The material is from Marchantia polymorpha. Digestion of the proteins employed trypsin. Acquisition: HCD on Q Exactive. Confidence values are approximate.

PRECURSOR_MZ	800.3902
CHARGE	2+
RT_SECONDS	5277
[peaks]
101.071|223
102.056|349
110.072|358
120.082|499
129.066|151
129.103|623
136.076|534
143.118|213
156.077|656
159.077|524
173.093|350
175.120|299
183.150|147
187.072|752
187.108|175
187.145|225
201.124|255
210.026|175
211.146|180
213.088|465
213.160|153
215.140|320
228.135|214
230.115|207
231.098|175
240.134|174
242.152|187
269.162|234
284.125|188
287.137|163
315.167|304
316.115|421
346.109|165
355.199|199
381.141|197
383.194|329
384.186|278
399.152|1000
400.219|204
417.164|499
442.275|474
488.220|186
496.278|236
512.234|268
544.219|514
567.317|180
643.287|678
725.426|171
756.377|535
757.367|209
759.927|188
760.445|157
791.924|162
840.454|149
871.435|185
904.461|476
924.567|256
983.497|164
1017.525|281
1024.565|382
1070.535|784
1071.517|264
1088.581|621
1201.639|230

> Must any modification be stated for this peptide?
Yes, it is modified: carbamidomethylation on C11.

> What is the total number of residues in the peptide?
The peptide has 14 residues.

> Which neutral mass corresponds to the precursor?
Using (m/z − 1.00728) × 2, the mass is 1598.766 Da.

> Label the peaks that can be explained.
399.15 b4-H2O; 1070.54 y9; 187.07 b2; 643.29 y5; 156.08 y1; 756.38 y6; 159.08 a2; 544.22 y4; 417.16 b4; 316.12 b3; 110.07 imm. H; 102.06 imm. E; 315.17 int(ISN); 384.19 y3; 512.23 b5-H2O; 269.16 y2; 488.22 int(IVC(cam)D); 983.50 y8

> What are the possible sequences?
DAETISNLIVC(cam)DLH (99%)